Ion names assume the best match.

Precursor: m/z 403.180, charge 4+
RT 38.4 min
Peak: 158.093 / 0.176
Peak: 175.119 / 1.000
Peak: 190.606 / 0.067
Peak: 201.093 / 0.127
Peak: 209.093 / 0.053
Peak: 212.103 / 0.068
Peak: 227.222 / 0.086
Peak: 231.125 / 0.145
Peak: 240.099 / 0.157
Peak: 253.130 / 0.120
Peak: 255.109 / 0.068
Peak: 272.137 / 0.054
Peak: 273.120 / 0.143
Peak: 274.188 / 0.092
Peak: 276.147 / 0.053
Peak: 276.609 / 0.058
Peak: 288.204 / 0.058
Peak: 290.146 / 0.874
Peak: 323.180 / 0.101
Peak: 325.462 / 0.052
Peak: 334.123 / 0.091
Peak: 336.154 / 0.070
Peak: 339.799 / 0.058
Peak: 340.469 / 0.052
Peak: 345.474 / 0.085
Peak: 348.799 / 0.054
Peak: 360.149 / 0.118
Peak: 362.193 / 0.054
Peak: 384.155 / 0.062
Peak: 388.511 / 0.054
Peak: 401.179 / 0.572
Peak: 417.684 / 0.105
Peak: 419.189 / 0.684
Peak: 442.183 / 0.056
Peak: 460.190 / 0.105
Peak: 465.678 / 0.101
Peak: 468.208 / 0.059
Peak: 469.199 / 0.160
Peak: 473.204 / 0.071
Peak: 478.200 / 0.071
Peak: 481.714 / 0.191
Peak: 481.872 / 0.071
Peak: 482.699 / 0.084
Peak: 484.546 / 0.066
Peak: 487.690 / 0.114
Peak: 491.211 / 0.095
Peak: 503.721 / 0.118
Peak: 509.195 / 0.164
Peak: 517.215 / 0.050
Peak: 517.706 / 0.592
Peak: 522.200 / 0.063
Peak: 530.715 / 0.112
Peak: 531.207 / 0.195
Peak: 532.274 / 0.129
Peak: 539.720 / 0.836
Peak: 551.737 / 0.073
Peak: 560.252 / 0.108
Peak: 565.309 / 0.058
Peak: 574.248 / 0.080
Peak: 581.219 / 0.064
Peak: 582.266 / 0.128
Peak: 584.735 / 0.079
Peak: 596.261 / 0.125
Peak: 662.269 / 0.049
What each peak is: y1 +R at 175.119, y2 +D at 290.146, y3 +E at 419.189, y4 +L at 532.274, b3²⁺ +NKH at 190.606, b9²⁺ at 539.720, b9³⁺ at 360.149, b10²⁺ +L at 596.261, y1-NH3 at 158.093, y2-H2O at 272.137, y2-NH3 at 273.120, y3-H2O at 401.179, y3-H2O²⁺ at 201.093, y5-H2O²⁺ at 334.123, b3-H2O at 362.193, b9-H2O²⁺ at 530.715, b9-NH3²⁺ at 531.207
Putative peptide: NKHEAMITDLEDR with a calcium ion in place of two protons (+37.947 Da); the site is not settled
Posterior probability: 0.40
Other candidates: anything else, probability 0.60

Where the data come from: The origin of the sample is Danio rerio. Peptides were produced with trypsin as the protease. The technique used to fragment the peptides was HCD.